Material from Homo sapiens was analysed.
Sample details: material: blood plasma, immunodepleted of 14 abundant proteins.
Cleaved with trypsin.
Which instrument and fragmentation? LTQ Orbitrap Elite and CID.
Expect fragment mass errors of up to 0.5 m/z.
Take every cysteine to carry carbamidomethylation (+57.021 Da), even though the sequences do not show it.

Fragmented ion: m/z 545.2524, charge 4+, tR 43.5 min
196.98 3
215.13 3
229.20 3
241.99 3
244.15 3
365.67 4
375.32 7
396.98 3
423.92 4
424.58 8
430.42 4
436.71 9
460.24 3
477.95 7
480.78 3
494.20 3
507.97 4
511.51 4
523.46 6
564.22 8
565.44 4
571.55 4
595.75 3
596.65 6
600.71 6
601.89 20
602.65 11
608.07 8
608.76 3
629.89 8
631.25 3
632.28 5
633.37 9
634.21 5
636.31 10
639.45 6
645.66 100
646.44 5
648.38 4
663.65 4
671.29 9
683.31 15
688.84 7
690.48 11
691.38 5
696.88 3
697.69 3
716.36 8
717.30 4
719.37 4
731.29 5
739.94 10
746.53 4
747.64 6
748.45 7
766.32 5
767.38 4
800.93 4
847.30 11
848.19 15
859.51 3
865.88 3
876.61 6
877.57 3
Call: NNQKCDSVEEETGINRER
Est. probability: 95%
Other possibilities: none
Modifications: only the fixed ones; Monoisotopic mass: 2176.9767 Da; Explained intensity: 4%; Backbone bonds with an ion: 2 of 17; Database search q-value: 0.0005; From protein: 3-hydroxy-3-methylglutaryl-coenzyme A reductase (HMGCR, P04035); Position in protein: 378-395; Species: Homo sapiens; Measured neutral mass: 2176.980 Da
Interpreted peaks:
* 229.20 = b2+
* 460.24 = y3+
* 847.30 = b7+ or y14++